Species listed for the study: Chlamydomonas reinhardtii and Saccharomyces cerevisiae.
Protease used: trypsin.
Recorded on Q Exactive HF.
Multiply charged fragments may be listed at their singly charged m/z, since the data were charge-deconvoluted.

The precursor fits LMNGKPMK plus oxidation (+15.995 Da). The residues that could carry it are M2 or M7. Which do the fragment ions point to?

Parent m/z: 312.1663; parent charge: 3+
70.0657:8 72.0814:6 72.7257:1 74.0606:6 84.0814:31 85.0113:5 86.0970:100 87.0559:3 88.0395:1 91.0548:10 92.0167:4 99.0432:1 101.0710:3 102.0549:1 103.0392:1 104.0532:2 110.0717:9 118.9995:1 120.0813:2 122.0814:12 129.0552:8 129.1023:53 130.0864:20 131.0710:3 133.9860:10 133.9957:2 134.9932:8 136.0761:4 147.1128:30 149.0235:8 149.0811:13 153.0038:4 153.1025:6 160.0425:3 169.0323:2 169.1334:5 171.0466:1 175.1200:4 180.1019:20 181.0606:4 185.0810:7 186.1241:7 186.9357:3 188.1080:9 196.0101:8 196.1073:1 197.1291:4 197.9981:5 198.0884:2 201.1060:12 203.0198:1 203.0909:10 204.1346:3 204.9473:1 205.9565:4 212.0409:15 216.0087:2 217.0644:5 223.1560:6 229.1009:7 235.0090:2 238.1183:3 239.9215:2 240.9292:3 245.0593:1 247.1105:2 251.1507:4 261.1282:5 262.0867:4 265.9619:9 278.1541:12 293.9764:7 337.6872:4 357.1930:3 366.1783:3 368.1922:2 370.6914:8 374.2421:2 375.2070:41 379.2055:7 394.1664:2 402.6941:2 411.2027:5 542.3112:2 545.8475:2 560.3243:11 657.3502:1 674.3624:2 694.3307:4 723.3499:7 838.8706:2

M2 is the site: LM[+15.9949]NGKPMK. A fit to y2 at 278.1541, y3 at 375.2070 and y5 at 560.3243 is obtained with M2 and not with M7.

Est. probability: 99%
Interpreted peaks:
| m/z | ion |
|---|---|
| 147.1128 | y1 |
| 74.0606 | y1^2 |
| 278.1541 | y2 |
| 375.2070 | y3 |
| 188.1080 | y3^2 |
| 560.3243 | y5 |
| 674.3624 | y6 |
| 337.6872 | y6^2 |
| 411.2027 | y7^2 |
| 261.1282 | b2 |
| 657.3502 | b6 |
| 129.1023 | y1-H2O |
| 130.0864 | y1-NH3 |
| 379.2055 | y7-CH4SO^2 |
| 402.6941 | y7-NH3^2 |
| 197.1291 | b2-CH4SO |
| 368.1922 | b4-CH4SO |
| 70.0657 | imm. P |
| 84.0814 | imm. K-NH3 |
| 86.0970 | imm. L/I |
| 87.0559 | imm. N |
| 104.0532 | imm. M |